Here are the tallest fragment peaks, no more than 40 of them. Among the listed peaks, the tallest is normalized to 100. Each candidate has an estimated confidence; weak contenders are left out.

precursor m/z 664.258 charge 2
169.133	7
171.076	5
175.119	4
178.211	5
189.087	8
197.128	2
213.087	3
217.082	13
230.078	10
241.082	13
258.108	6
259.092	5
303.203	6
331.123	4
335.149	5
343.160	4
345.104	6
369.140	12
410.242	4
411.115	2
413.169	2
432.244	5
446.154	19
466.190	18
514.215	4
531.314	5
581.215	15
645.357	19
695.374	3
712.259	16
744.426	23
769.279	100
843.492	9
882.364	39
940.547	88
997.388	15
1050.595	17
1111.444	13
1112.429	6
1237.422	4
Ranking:
* TDNDLGMDMC[Carbamidomethyl]R [confident, 99%]
Mods: carbamidomethylation on C10
Intensity explained: 53%
Cleavages seen: 9 of 10
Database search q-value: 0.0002
Precursor neutral mass: 1326.501 Da
Order not shown by the fragments: T1-D2
Fragment annotation:
169.133	7 unassigned
171.076	5 unassigned
175.119	4 y_1
178.211	5 unassigned
189.087	8 a_2
197.128	2 unassigned
213.087	3 unassigned
217.082	13 b_2
230.078	10 int(DN)
241.082	13 unassigned
258.108	6 unassigned
259.092	5 unassigned
303.203	6 unassigned
331.123	4 b_3
335.149	5 y_2
343.160	4 int(NDL)
345.104	6 int(DND)
369.140	12 unassigned
410.242	4 unassigned
411.115	2 unassigned
413.169	2 unassigned
432.244	5 unassigned
446.154	19 b_4
466.190	18 y_3
514.215	4 unassigned
531.314	5 unassigned
581.215	15 y_4
645.357	19 unassigned
695.374	3 unassigned
712.259	16 y_5
744.426	23 unassigned
769.279	100 y_6
843.492	9 unassigned
882.364	39 y_7
940.547	88 unassigned
997.388	15 y_8
1050.595	17 unassigned
1111.444	13 y_9
1112.429	6 unassigned
1237.422	4 unassigned

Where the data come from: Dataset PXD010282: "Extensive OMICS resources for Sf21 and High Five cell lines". Organisms in this study: Spodoptera frugiperda and Trichoplusia ni. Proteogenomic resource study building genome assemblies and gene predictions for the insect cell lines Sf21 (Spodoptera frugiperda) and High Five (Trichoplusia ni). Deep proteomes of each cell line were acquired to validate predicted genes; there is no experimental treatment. Protease for the digest: trypsin. Note that fragments of known charge are reported as if singly charged.